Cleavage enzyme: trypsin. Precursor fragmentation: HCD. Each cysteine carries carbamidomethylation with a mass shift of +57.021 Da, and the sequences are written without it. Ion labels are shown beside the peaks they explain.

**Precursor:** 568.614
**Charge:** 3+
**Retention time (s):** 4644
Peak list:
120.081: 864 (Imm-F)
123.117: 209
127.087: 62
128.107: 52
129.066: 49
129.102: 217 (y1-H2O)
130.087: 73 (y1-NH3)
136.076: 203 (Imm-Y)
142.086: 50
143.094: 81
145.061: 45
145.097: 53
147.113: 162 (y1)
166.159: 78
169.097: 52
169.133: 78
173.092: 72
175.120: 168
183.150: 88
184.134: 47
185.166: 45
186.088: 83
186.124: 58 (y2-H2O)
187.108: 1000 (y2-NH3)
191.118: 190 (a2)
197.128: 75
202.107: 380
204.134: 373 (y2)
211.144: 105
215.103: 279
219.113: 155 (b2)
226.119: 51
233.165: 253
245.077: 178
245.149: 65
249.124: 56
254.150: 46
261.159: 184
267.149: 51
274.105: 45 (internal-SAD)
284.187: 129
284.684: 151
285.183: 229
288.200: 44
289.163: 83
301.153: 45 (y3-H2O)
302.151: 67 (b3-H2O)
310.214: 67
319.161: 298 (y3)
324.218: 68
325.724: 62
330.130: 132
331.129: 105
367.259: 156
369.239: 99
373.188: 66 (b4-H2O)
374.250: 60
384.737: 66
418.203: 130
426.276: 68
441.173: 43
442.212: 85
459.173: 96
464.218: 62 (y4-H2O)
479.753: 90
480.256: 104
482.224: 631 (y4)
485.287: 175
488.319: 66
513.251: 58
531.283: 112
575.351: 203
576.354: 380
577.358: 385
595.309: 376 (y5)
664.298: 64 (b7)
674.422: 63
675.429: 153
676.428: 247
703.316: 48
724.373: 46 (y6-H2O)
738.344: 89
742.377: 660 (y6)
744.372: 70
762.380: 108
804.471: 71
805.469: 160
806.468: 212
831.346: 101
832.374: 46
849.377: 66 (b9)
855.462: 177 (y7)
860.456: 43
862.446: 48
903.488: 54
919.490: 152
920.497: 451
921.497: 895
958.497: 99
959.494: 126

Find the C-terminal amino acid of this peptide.
K, lysine.

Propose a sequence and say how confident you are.
FATASADGQIFIYDGK
Reliability: 0.99